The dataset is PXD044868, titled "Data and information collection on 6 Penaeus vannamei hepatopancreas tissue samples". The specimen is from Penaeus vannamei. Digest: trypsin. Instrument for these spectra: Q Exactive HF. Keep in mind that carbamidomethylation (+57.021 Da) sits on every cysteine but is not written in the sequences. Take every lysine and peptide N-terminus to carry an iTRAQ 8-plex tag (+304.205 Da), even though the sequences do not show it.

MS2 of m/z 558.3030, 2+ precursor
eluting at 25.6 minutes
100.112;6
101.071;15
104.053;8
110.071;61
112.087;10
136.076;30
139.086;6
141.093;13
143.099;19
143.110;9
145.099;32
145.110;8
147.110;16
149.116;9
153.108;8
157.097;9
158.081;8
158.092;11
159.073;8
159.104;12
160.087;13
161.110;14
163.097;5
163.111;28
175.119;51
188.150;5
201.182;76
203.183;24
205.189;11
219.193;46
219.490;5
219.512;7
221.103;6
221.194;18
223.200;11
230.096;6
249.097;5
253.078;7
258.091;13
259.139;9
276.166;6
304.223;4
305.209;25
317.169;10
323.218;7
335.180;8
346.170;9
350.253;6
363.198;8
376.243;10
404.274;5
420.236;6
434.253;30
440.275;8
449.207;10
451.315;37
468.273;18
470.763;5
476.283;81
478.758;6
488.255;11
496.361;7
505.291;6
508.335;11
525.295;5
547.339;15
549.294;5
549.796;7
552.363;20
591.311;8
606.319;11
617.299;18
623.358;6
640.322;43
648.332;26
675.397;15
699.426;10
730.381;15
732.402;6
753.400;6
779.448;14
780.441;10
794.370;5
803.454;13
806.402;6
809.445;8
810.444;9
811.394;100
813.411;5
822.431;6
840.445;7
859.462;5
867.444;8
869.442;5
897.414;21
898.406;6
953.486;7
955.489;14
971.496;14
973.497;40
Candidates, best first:
* YGDLSTR (confidence 99%)
Modified residues: only the fixed ones; Precursor mass error: -1.0 ppm; Explained intensity: 24%; From protein: Vitellogenin domain-containing protein (C7M84_007465, A0A423TC99); Position in protein: 1189-1195
Fragment assignments: 112.09 -> immonium R-NH3 | 136.08 -> immonium Y | 158.09 -> y1-NH3 | 175.12 -> y1 | 259.14 -> y2-NH3 | 276.17 -> y2 | 346.17 -> y3-NH3 | 363.20 -> y3 | 440.28 -> a1 | 468.27 -> b1 | 476.28 -> y4 | 525.30 -> b2 | 549.29 -> precursor-H2O++ | 549.80 -> precursor-NH3++ | 591.31 -> y5 | 640.32 -> b3 | 648.33 -> y6 | 753.40 -> b4 | 822.43 -> b5-H2O | 840.45 -> b5
Likely also present: ELQQHLEGQQR, 3+, precursor 557.30. Ions: 488.26 -> y4 | 547.34 -> b2 | 617.30 -> y5 | 675.40 -> b3 | 730.38 -> y6 | 803.45 -> b4 | 867.44 -> y7